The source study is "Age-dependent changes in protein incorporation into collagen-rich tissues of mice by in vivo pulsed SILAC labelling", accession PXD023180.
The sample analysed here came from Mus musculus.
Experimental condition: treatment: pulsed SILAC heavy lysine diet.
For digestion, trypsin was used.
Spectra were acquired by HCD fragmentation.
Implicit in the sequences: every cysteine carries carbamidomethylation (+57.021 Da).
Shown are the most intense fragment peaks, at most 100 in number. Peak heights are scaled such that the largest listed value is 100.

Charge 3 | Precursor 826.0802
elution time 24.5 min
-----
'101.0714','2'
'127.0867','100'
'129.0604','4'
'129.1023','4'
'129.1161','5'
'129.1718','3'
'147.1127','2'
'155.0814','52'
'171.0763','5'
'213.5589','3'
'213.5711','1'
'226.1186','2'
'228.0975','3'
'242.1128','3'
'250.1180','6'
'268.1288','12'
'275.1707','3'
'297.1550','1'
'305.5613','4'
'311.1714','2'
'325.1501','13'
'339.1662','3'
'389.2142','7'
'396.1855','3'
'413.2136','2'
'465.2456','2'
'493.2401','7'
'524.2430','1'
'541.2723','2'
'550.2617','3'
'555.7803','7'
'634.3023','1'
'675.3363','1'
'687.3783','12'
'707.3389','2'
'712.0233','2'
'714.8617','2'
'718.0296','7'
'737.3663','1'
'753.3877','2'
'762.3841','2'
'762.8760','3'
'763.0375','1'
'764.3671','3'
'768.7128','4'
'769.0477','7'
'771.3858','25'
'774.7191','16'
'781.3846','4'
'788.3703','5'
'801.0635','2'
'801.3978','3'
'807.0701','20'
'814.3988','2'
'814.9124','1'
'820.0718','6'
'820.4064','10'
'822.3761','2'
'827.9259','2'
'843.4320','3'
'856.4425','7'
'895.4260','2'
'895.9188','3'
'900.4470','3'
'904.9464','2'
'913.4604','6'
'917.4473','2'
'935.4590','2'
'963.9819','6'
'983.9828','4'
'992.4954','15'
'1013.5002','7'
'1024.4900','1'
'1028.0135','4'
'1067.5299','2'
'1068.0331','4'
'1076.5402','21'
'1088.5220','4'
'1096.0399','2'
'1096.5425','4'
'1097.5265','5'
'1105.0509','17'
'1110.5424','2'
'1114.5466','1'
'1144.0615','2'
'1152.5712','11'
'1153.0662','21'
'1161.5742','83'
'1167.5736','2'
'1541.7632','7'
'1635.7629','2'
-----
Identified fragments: 127.0867 = a2+; 1161.5742 = y25++; 155.0814 = b2+; 771.3858 = y16++; 1076.5402 = y23++; 1153.0662 = y25-NH3++; 807.0701 = y26+++; 1105.0509 = y24++; 774.7191 = y25+++; 992.4954 = y21++; 325.1501 = b4+; 687.3783 = y7+; 268.1288 = b3+; 1152.5712 = y25-H2O++; 820.4064 = parent-NH3+++; 389.2142 = y4+; 493.2401 = b6+; 1541.7632 = y16+; 856.4425 = y18++; 963.9819 = y20++; 820.0718 = parent-H2O+++; 250.1180 = b3-H2O+; 913.4604 = y19++; 1097.5265 = y12-NH3+; 171.0763 = internal P[Oxidation]G; 1068.0331 = y23-NH3++; 1096.5425 = y12-H2O+; 1028.0135 = y22++; 129.1023 = y1-H2O+; 983.9828 = y21-NH3++; 242.1128 = internal GPS; 396.1855 = internal P[Oxidation]GPAG; 762.8760 = y16-NH3++; 275.1707 = y3+; 550.2617 = b7+; 339.1662 = internal P[Oxidation]GPA; 1067.5299 = y23-H2O++; 935.4590 = b11+; 541.2723 = internal P[Oxidation]GKNGA; 226.1186 = internal GPA; 1096.0399 = y24-H2O++; 904.9464 = y19-NH3++; 822.3761 = b10+; 917.4473 = b11-H2O+; 714.8617 = y15++; 465.2456 = a6+; 895.4260 = b20++; 147.1127 = y1+; 762.3841 = y16-H2O++; 413.2136 = internal P[Oxidation]GKN; 827.9259 = y17++; 297.1550 = a4+; 1114.5466 = y12+
Best match: GPP[Oxidation]GPAGTNGIP[Oxidation]GTRGPSGEP[Oxidation]GKNGAK (75%)